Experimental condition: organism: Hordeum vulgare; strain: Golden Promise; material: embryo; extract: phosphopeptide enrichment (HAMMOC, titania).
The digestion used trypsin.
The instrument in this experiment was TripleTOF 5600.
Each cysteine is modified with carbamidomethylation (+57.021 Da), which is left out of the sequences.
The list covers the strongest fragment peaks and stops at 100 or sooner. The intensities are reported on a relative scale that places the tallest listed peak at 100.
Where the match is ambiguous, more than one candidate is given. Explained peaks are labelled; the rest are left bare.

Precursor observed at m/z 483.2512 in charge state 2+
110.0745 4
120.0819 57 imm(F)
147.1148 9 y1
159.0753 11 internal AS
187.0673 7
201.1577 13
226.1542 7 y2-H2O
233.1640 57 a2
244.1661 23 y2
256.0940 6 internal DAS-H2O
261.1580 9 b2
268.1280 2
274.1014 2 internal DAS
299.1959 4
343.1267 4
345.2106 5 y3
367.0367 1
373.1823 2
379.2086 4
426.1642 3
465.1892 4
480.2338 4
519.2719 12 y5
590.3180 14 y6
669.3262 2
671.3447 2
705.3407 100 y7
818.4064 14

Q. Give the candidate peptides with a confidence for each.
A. FIDASSTPK [0.99]

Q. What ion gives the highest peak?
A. The peak at m/z 705.3407 is assigned to y7, which represents the last 7 residues (DASSTPK), charge 1+.

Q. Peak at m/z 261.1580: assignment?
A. The peak at m/z 261.1580 is assigned to b2, which represents the first 2 residues (FI), charge 1+.

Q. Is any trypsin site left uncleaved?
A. No missed sites.

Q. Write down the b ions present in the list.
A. b2.